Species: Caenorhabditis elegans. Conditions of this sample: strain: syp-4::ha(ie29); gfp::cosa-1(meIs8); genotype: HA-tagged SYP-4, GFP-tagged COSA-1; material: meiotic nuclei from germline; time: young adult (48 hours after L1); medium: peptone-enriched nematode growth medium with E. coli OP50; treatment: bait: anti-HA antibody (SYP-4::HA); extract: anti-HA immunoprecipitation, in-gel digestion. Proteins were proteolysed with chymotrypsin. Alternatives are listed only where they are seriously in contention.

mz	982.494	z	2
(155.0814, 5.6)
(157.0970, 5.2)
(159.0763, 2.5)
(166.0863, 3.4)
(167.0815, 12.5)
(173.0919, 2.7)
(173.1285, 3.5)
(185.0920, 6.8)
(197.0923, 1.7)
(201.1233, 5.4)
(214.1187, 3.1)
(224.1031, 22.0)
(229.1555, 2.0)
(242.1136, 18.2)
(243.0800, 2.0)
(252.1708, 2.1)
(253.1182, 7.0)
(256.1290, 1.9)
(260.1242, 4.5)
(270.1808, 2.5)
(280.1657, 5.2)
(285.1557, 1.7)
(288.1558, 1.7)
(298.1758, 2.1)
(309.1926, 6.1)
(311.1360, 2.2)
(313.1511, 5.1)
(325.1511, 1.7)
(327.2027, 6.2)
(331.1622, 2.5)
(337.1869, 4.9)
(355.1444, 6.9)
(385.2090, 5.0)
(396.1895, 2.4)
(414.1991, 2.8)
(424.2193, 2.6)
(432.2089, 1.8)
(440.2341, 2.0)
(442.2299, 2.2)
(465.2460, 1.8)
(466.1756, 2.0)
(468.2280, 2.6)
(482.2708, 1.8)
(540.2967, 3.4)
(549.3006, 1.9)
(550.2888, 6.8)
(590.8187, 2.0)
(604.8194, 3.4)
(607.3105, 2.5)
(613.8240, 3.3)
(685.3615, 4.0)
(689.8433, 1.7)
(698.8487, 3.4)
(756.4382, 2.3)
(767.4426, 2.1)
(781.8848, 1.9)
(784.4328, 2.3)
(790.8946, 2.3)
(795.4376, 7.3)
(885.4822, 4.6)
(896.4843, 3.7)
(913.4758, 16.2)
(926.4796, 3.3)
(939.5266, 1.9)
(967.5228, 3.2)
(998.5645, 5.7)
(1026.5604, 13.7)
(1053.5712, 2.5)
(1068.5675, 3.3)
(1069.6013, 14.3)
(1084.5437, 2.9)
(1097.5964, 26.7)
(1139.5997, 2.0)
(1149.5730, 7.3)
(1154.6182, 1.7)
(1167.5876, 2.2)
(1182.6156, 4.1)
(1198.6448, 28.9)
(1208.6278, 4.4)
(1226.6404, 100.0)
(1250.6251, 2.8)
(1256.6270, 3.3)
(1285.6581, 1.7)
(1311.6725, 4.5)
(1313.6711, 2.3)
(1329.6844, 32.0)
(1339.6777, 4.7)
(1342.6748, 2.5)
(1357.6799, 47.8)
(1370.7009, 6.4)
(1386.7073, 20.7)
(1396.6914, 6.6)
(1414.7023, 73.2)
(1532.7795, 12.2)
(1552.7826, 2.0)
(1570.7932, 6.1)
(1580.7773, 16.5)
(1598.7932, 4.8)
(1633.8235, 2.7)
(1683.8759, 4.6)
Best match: SATATPRVELAEMGPSISF
Estimated probability: 0.99
Not ruled out: none
PTMs: none
Molecular formula: C85H138N22O29S
Protein match: Ribosome production factor 2 homolog (Y54E10A.10, Q9N3F0)
Position in protein: 203-221
Protein's organism: Caenorhabditis elegans
Specificity: one end was not made by the enzyme
What each peak is:
166.0863 → y1
253.1182 → y2
550.2888 → y5
607.3105 → y6
1532.7795 → y14
1633.8235 → y15
159.0763 → b2
260.1242 → b3
331.1622 → b4
432.2089 → b5
685.3615 → b7
784.4328 → b8
913.4758 → b9
1026.5604 → b10
1097.5964 → b11
549.3006 → b11(2+)
1226.6404 → b12
613.8240 → b12(2+)
1357.6799 → b13
1414.7023 → b14
1598.7932 → b16
242.1136 → b3-18
313.1511 → b4-18
414.1991 → b5-18
540.2967 → b11-18(2+)
1208.6278 → b12-18
604.8194 → b12-18(2+)
1339.6777 → b13-18
1396.6914 → b14-18
698.8487 → b14-18(2+)
1580.7773 → b16-18
790.8946 → b16-18(2+)
756.4382 → a8
885.4822 → a9
998.5645 → a10
1069.6013 → a11
1198.6448 → a12
1329.6844 → a13
1386.7073 → a14
1570.7932 → a16
155.0814 → internal GP
157.0970 → internal PS-28
167.0815 → internal PS-18
173.0919 → internal AT
173.1285 → internal SI-28
185.0920 → internal PS
201.1233 → internal SI
280.1657 → internal PSI-18
288.1558 → internal SIS
298.1758 → internal PSI
385.2090 → internal PSIS
482.2708 → internal PRVE